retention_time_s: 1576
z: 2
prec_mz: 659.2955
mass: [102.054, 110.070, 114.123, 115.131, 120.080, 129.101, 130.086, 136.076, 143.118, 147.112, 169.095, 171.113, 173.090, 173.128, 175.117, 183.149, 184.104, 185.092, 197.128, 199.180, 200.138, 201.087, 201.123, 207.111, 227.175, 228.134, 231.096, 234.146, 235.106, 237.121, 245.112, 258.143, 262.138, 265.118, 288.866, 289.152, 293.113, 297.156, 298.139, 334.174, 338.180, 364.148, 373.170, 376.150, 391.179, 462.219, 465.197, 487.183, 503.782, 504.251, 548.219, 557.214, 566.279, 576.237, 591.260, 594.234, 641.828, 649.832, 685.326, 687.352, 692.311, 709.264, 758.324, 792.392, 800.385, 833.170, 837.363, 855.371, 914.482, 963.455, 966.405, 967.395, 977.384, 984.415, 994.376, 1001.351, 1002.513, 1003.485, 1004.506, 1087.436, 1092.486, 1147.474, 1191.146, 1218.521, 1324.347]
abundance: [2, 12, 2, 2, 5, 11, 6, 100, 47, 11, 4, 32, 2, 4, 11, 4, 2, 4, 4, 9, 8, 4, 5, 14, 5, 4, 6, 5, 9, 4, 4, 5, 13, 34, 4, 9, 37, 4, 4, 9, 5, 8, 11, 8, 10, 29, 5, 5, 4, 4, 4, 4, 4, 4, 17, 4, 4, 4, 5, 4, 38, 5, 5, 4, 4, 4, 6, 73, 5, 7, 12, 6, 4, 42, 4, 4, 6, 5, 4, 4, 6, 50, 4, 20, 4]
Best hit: VAYEYTEAEDK [99%]
Chemical formula: C58H84N12O23
Error: -0.6 ppm
Intensity explained: 73%
Observed mass: 1316.576 Da
Order taken from the database: none
Peaks accounted for: {"imm(E)": 102.054, "y1-H2O": 129.101, "y1-NH3": 130.086, "imm(Y)": 136.076, "a2": 143.118, "y1": 147.112, "b2": 171.113, "int. EA-CO": 173.090, "int. EA": 201.087, "int. AY-CO": 207.111, "int. TE": 231.096, "int. AY": 235.106, "int. YT-CO": 237.121, "y2-NH3": 245.112, "y2": 262.138, "int. YT": 265.118, "int. YE": 293.113, "b3": 334.174, "int. AYE": 364.148, "y3-H2O": 373.170, "y3": 391.179, "y4": 462.219, "int. YTEA": 465.197, "y5": 591.260, "y6": 692.311, "y7-H2O": 837.363, "y7": 855.371, "y8-H2O": 966.405, "y8-NH3": 967.395, "y8": 984.415, "y9": 1147.474, "y10": 1218.521}

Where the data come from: Sample details: run type: standard. Fragmentation type: HCD. The sample consists of synthetic peptides.